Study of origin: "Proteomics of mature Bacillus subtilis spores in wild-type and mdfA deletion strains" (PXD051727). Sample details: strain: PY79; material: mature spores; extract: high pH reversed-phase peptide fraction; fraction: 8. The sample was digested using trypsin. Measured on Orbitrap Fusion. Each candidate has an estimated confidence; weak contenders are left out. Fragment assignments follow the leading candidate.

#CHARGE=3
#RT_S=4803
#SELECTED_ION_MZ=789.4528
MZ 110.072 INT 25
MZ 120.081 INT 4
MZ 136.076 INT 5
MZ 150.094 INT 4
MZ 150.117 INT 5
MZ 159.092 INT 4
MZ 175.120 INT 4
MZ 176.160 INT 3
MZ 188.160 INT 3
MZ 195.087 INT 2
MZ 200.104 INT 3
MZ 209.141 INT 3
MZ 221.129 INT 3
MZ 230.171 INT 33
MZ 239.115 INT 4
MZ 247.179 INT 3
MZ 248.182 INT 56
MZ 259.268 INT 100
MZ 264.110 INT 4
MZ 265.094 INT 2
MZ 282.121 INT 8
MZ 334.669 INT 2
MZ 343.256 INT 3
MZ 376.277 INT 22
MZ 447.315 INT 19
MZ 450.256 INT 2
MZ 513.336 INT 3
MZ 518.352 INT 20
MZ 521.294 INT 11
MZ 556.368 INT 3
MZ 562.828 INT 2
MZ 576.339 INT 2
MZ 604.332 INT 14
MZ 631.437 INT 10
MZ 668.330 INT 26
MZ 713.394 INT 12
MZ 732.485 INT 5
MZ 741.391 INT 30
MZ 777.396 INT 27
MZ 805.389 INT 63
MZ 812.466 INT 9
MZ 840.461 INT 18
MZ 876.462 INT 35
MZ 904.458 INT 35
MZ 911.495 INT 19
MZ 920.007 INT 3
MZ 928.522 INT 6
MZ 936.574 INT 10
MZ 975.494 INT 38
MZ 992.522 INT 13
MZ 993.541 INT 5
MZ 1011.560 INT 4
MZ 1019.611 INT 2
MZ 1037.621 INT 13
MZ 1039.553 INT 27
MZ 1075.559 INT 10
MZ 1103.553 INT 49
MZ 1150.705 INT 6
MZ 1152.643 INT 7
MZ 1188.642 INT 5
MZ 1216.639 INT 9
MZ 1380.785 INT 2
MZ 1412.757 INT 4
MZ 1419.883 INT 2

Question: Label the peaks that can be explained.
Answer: 110.072 H immonium; 120.081 F immonium; 136.076 Y immonium; 200.104 internal AQ; 230.171 whole tag; 376.277 y1; 447.315 y2; 450.256 b2; 518.352 y3; 521.294 b3; 604.332 b4-CH4SO; 631.437 y4; 668.330 b4; 732.485 y5; 741.391 b5-CH4SO; 777.396 a5; 805.389 b5; 840.461 b6-CH4SO; 876.462 a6; 904.458 b6; 911.495 b7-CH4SO; 936.574 y7; 975.494 b7; 1019.611 y8-H2O; 1037.621 y8; 1039.553 b8-CH4SO; 1075.559 a8; 1103.553 b8; 1150.705 y9; 1152.643 b9-CH4SO; 1188.642 a9; 1216.639 b9; 1412.757 b11-H2O

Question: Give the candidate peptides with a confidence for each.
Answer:
1. (+229.16)-YGAM(+15.99)HVAQIITFGTLAAK(+229.16): 90%

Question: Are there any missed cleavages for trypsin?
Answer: None present.

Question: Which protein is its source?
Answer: DNA polymerase III subunit alpha (dnaE, O34623), residues 403 to 420.

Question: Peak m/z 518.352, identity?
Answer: Ion y3 is the peak at m/z 518.352: the last 3 residues (AAK), charge 1+.

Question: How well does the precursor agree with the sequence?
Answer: The calculated m/z comes out at 789.4484, for an error of +5.6 ppm.